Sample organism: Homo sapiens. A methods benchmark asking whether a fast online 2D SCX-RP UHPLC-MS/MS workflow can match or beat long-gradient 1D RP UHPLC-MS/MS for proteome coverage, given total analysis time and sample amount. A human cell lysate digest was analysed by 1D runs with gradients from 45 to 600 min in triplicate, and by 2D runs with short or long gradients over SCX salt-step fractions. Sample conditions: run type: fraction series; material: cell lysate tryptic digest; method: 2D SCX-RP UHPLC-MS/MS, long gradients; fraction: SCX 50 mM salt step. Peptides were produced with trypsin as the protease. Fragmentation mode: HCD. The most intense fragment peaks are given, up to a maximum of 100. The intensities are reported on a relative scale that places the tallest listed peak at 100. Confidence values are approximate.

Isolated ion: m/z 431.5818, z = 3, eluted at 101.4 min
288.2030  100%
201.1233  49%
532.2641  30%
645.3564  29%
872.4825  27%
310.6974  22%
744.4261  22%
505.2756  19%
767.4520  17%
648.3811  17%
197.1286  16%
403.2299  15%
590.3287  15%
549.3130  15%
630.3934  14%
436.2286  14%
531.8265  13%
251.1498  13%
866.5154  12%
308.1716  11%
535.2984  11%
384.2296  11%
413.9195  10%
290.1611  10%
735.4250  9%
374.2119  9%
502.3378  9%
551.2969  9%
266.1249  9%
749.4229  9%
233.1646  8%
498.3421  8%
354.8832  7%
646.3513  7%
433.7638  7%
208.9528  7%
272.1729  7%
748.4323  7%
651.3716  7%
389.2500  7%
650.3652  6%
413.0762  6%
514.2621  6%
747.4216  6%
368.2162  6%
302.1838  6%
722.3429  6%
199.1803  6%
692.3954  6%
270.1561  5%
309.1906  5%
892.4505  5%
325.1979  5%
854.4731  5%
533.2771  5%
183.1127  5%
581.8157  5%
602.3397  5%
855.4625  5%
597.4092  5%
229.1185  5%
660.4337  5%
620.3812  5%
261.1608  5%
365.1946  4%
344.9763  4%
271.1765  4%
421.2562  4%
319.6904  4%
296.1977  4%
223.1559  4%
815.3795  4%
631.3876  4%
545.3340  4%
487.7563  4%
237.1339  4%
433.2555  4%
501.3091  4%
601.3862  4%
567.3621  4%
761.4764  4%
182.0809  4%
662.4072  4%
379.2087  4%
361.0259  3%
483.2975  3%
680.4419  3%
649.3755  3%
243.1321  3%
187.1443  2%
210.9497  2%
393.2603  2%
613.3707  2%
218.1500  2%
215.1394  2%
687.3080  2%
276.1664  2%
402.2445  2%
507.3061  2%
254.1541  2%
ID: LGLHQVLQ(deam)DLR
ID confidence: almost certain, 99%
Modifications: deamidation on Q8
Chemical formula: C57H97N17O17
Bond coverage: 7 of 10
From protein: Protein diaphanous homolog 1 (DIAPH1, O60610)
Order taken from the database: G2-L3, L7-Q8, L10-R11
Ion assignments: y2 = 288.2030; y5 = 645.3564; y7 = 872.4825; y6 = 744.4261; y8++ = 505.2756; b6 = 648.3811; y3 = 403.2299; y10++ = 590.3287; b5 = 549.3130; int(GLHQ) = 436.2286; int(GLH) = 308.1716; b10-NH3++ = 551.2969; y4-H2O = 514.2621; y7-H2O = 854.4731; y10-NH3++ = 581.8157; y7-NH3 = 855.4625; int(HQV) = 365.1946; y2-NH3 = 271.1765; b4 = 421.2562; int(LHQ) = 379.2087; a4 = 393.2603